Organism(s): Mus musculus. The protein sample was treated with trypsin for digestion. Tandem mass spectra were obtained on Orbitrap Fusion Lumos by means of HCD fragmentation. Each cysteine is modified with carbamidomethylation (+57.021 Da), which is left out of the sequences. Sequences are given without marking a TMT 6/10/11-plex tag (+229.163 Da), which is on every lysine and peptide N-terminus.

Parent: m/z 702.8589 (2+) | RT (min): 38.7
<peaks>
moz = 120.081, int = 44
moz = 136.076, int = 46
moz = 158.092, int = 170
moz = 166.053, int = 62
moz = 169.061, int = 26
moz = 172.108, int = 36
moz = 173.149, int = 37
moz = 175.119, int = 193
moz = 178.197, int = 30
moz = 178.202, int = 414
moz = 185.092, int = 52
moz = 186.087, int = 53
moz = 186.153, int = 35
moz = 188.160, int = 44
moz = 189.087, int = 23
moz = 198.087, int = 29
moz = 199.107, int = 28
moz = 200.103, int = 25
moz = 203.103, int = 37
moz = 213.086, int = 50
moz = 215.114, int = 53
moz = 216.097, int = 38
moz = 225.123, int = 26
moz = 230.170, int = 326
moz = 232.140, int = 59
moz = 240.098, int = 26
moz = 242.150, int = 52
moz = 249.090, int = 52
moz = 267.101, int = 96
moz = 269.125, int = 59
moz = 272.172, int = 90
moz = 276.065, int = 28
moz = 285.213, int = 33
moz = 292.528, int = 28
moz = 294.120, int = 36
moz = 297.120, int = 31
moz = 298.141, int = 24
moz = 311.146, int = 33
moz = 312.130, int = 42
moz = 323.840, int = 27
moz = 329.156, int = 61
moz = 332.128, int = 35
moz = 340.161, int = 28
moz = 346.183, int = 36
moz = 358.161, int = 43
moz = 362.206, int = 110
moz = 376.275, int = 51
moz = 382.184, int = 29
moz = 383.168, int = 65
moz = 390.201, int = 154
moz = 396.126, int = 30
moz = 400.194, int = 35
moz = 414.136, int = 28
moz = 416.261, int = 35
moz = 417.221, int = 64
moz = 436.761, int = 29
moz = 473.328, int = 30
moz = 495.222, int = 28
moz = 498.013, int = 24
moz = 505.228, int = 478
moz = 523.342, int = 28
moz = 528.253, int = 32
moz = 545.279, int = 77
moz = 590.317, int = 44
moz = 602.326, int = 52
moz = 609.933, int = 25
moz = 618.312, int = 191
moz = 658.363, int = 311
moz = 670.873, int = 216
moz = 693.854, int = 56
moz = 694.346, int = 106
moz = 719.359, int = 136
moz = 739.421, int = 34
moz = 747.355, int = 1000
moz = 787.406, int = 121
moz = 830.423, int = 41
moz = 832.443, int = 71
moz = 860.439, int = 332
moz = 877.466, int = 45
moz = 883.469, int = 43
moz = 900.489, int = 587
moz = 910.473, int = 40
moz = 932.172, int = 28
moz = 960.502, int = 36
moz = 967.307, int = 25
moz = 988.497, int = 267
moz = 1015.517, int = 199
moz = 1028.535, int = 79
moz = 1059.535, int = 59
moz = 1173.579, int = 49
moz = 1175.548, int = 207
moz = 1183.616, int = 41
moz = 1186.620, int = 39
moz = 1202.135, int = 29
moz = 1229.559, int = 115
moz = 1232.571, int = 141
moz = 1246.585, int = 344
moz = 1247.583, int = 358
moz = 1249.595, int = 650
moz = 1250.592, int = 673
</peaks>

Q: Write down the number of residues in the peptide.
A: Residue count: 10.

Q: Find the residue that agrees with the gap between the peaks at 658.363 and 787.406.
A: Gap: 129.043 | Match: glutamate (E) | Residue mass: 129.043

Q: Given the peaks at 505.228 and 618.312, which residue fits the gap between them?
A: The gap is 113.084, which matches leucine or isoleucine (L/I), residue mass 113.084.

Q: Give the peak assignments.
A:
y1-17: 158.092
internal QA-28: 172.108
y1: 175.119
internal AN: 186.087
internal QA: 200.103
y2-17: 215.114
tag ion: 230.170
y2: 232.140
internal IQ: 242.150
y3-17: 329.156
y3: 346.183
internal DLE: 358.161
a1: 362.206
b1: 390.201
y4-17: 400.194
y4: 417.221
b2: 505.228
y5-17: 528.253
y5: 545.279
a3: 590.317
b3: 618.312
y6: 658.363
precursor-18^2: 693.854
precursor-17^2: 694.346
a4: 719.359
b4: 747.355
y7: 787.406
a5: 832.443
b5: 860.439
y8-17: 883.469
y8: 900.489
a6: 960.502
b6: 988.497
y9: 1015.517
b7: 1059.535
b8: 1173.579

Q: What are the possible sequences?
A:
1) CDLEIQANGR (prob. 99%)

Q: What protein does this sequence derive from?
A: Protein-glutamine gamma-glutamyltransferase 2 (Tgm2, P21981), residues 10 to 19.

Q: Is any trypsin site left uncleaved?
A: None present.